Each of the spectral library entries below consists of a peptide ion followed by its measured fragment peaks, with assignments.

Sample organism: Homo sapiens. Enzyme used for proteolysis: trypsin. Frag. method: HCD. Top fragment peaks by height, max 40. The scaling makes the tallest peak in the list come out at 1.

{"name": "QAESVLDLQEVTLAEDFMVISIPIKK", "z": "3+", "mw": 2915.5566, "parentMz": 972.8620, "masses": [120.082, 129.103, 155.082, 172.109, 183.077, 200.104, 275.209, 312.121, 329.147, 339.241, 357.179, 381.142, 398.169, 399.152, 452.194, 453.196, 480.211, 485.347, 486.222, 497.238, 565.279, 566.283, 610.322, 648.331, 685.464, 725.350, 798.548, 897.617, 929.535, 955.516, 1028.658, 1095.536, 1145.630, 1175.729, 1201.674, 1290.757, 1419.799, 1490.837, 1603.921, 1704.972], "heights": [0.12, 0.14, 0.16, 0.18, 0.14, 0.22, 0.14, 0.19, 0.20, 0.13, 0.10, 0.26, 0.10, 0.17, 0.10, 0.16, 0.32, 1.00, 0.11, 0.13, 0.11, 0.16, 0.10, 0.12, 0.29, 0.12, 0.27, 0.19, 0.27, 0.11, 0.16, 0.10, 0.10, 0.12, 0.12, 0.15, 0.21, 0.31, 0.11, 0.20], "assignment": ["immonium F", "y1-H2O", "", "a2", "b2-NH3", "b2", "y2", "b3-NH3", "b3", "int. PIK", "int. DLQ", "", "b4-H2O", "b4-NH3", "", "", "", "y4", "int. DLQE", "b5-H2O", "", "", "b6-H2O", "", "y6", "b7-H2O", "y7", "y8", "", "", "y9", "b10-H2O", "", "y10", "y21++", "y11", "y12", "y13", "y14", "y15"]}
Confidence in the match: near certain

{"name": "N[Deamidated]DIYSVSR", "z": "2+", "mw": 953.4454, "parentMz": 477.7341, "masses": [110.072, 120.082, 129.104, 136.077, 147.114, 158.046, 175.120, 185.057, 185.167, 201.125, 203.068, 205.101, 230.080, 231.063, 245.127, 249.162, 262.154, 277.158, 298.144, 316.153, 343.165, 344.149, 361.222, 430.245, 448.255, 453.969, 454.977, 461.207, 464.972, 465.957, 495.838, 593.310, 594.304, 611.321, 724.405, 744.329, 752.316, 766.425, 809.341, 839.429], "heights": [0.02, 0.04, 0.03, 0.08, 0.02, 0.05, 0.07, 0.08, 0.04, 0.03, 0.05, 0.02, 0.04, 0.28, 0.04, 0.07, 0.05, 0.03, 0.06, 0.09, 0.02, 0.08, 0.05, 0.02, 0.55, 0.02, 0.13, 0.03, 0.04, 0.03, 0.09, 0.06, 0.02, 1.00, 0.23, 0.05, 0.03, 0.01, 0.04, 0.03], "assignment": ["", "", "", "immonium Y", "", "", "y1", "", "", "", "a2", "", "", "b2", "y2-NH3", "int. IY-CO", "y2", "int. IY", "", "a3", "", "b3", "y3", "y4-H2O", "y4", "", "", "", "", "", "", "y5-H2O", "", "y5", "y6", "", "", "", "", "y7"]}
Confidence in the match: near certain